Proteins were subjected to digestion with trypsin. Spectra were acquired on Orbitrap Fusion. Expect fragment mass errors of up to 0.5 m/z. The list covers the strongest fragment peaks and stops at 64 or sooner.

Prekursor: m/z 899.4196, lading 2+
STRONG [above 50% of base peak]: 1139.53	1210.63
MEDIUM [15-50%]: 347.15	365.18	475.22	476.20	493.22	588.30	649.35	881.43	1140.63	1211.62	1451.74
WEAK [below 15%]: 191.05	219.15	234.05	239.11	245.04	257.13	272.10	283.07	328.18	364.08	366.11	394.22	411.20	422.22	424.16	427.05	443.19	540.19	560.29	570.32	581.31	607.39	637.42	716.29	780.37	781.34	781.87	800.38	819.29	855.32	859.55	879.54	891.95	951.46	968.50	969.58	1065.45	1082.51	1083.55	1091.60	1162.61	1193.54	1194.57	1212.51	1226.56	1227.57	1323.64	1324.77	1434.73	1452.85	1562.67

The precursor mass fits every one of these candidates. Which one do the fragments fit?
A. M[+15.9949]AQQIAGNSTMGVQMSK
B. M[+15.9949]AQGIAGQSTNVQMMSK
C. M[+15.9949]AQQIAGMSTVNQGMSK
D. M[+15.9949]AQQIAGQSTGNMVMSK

Answer: A
Ion matches (b and y): 18 for A, 7 for B, 16 for C and 13 for D.

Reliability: 0.99
Peaks accounted for: 1210.63 (y12+), 1139.53 (y11+), 1211.62 (y12+ isotope), 475.22 (b4+), 347.15 (b3+), 649.35 (y6+), 1140.63 (y11+ isotope), 493.22 (y4+), 588.30 (b5+), 881.43 (y8+), 365.18 (y3+), 1451.74 (y14+), 1323.64 (y13+), 968.50 (y9+), 560.29 (a5+), 1434.73 (y14-NH3+), 1193.54 (y12-NH3+), 780.37 (y7+), 234.05 (y2+), 716.29 (b7+), 570.32 (b5-H2O+), 219.15 (b2+), 1324.77 (y13+ isotope), 1452.85 (y14+ isotope), 1082.51 (y10+), 191.05 (a2+), 1194.57 (y12-NH3+ isotope), 969.58 (y9+ isotope), 1562.67 (y15-NH3+), 1065.45 (y10-NH3+), 951.46 (y9-NH3+)